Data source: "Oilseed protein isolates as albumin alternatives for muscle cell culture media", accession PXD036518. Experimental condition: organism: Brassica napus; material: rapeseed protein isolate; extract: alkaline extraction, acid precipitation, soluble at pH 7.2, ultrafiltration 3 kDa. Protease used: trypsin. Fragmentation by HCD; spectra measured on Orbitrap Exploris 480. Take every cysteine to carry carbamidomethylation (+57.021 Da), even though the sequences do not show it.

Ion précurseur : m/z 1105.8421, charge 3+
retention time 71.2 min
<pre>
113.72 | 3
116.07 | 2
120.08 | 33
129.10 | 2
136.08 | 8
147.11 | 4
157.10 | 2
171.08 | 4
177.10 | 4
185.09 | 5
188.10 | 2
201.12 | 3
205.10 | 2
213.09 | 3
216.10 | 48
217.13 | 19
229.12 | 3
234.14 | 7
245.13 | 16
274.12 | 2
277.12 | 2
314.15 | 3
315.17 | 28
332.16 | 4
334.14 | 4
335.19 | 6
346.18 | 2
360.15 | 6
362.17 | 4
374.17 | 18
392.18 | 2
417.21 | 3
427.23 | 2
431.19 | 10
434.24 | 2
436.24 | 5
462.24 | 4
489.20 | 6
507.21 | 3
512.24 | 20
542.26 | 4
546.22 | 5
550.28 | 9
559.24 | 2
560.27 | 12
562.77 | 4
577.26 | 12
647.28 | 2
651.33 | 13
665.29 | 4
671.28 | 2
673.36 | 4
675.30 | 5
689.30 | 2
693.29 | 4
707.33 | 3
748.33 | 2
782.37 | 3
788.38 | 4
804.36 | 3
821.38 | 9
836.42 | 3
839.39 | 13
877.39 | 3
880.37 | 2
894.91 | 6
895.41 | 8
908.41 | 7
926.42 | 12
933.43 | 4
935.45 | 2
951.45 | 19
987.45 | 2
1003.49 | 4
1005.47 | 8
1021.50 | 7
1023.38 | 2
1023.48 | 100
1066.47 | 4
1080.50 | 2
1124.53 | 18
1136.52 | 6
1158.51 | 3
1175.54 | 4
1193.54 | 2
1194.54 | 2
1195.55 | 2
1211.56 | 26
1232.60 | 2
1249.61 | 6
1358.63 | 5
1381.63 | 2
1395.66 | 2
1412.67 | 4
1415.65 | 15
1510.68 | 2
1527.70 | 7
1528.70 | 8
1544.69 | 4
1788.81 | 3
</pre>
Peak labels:
120.08  Imm-F
129.10  y1-H2O
136.08  Imm-Y
147.11  y1
157.10  int(PS-CO)
177.10  int(GF-CO)
185.09  int(PS)
188.10  a2
201.12  int(SL)
205.10  int(GF)
213.09  int(DP)
216.10  b2
217.13  int(PF-CO)
229.12  int(LD)
234.14  y2
245.13  int(PF)
277.12  int(FE)
314.15  int(PFS-H2O)
315.17  b3
332.16  int(PFS)
334.14  int(FEG)
335.19  y3
360.15  int(FDP)
362.17  int(VFD)
374.17  int(PFE)
392.18  int(DLY)
431.19  int(PFEG)
434.24  a4
436.24  y4
462.24  b4
489.20  int(DPFE)
507.21  int(DLYD)
512.24  y10++
560.27  int(PFSLD)
562.77  y11++
577.26  b5
651.33  y6
665.29  int(PFEGFS)
673.36  int(PFSLDL)
782.37  y7
804.36  b7-NH3
821.38  b7
839.39  y8
894.91  y17++
895.41  y17++ isotope
908.41  b8
926.42  y9
1003.49  b9-H2O
1005.47  y10-H2O
1021.50  b9
1023.48  y10
1124.53  y11
1136.52  b10
1193.54  y12-H2O
1194.54  y12-H2O isotope
1195.55  y22-H2O++
1211.56  y12
1249.61  b11
1358.63  y13
1395.66  b12-NH3
1412.67  b12
1415.65  y14
1510.68  b13-NH3
1527.70  b13
1528.70  b13 isotope
1544.69  y15
1788.81  y17
Interpretation: TNVFDPFSLDLYDPFEGFSTPSGMTNTTSK
Certainty: 99%
Chemical formula: C149H215N33O51S; Bond coverage: 25 of 29; Protein: (rape) hypothetical protein (DARMORV10_C03P70550.1, A0A816IQ34); Observed mass: 3314.504 Da